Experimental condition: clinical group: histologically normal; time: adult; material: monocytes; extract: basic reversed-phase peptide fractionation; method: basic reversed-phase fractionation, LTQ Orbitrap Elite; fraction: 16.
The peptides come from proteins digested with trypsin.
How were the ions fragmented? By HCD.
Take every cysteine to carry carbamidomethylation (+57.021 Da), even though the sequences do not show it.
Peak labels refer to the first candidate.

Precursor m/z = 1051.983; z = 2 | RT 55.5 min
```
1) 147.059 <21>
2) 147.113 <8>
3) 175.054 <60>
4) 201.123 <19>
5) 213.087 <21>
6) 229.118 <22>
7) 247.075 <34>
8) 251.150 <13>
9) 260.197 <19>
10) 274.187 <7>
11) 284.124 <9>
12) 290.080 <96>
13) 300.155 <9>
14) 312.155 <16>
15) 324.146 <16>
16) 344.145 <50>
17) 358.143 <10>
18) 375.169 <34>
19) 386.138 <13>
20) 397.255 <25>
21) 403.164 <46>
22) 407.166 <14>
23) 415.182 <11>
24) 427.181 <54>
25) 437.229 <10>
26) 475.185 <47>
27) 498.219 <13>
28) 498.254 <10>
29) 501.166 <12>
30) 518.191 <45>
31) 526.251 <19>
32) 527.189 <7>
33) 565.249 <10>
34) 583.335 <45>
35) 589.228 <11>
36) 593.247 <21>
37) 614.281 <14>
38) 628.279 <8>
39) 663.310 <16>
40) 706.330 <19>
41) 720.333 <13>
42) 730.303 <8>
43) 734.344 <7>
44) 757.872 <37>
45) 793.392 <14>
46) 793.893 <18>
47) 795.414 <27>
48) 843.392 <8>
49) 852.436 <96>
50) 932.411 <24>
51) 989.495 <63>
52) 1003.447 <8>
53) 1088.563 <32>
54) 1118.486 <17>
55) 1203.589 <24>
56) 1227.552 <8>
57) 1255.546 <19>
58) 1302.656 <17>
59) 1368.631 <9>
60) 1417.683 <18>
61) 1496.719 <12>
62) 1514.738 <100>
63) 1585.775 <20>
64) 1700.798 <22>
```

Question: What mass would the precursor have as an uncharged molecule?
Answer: From (m/z − 1.00728) × 2 we get 2101.951 Da.

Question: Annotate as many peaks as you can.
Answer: 147.113 y1+ | 260.197 y2+ | 397.255 y3+ | 583.335 y4+ | 795.414 y6+ | 852.436 y7+ | 989.495 y8+ | 1088.563 y9+ | 1203.589 y10+ | 1302.656 y11+ | 1417.683 y12+ | 1514.738 y13+ | 757.872 y13++ | 1585.775 y14+ | 793.392 y14++ | 1700.798 y15+ | 175.054 b1+ | 290.080 b2+ | 403.164 b3+ | 518.191 b4+ | 589.228 b5+ | 1496.719 y13-H2O+ | 147.059 a1+ | 375.169 a3+ | 201.123 int(DI-CO) | 213.087 int(PD) | 229.118 int(DI) | 251.150 int(HL) | 284.124 int(DAP) | 300.155 int(IDA) | 312.155 int(PDV) | 324.146 int(WH) | 344.145 int(DID) | 407.166 int(HGPD) | 415.182 int(DIDA) | 427.181 int(PDVD) | 437.229 int(WHL) | 526.251 int(PDVDV) | 663.310 int(PDVDVH) | 793.893 y14++ M+1

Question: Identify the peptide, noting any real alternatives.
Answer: (carb)-MDIDAPDVDVHGPDWHLK
Est. probability: 99%

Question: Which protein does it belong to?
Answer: Neuroblast differentiation-associated protein AHNAK (AHNAK, Q09666), residues 2030 to 2047.

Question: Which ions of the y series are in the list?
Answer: y1, y2, y3, y4, y6, y7, y8, y9, y10, y11, y12, y13, y14 and y15.

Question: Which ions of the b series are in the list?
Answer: b1, b2, b3, b4 and b5.

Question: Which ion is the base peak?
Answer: m/z: 1514.738 | Ion: y13+ | Description: the last 13 residues (PDVDVHGPDWHLK), charge 1+